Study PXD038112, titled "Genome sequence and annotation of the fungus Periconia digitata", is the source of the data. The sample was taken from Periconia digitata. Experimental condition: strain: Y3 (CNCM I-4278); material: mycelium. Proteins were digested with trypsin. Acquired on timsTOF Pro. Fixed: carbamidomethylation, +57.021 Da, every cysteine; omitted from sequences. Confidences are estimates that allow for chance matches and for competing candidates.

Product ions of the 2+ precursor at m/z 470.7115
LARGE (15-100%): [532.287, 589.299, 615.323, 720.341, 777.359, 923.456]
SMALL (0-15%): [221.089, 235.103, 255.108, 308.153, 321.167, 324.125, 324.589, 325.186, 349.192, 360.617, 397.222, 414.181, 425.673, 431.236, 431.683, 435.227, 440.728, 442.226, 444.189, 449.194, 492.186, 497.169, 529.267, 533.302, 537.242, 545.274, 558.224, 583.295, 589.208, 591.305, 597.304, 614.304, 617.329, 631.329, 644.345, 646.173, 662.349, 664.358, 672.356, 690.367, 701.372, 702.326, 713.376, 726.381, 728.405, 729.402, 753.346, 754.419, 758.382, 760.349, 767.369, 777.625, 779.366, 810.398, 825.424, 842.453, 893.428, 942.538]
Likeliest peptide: YGMGTAANR
Estimated probability: 0.99
Modified residues: none
Chemical formula: C38H61N13O13S
Residues whose order the peaks leave open: A6-R9
Peaks accounted for: b2 at 221.09 | y4 at 431.24 | b5-H2O at 492.19 | y5 at 532.29 | y6 at 589.30 | y7-H2O at 702.33 | y7 at 720.34 | y8-NH3 at 760.35 | y8 at 777.36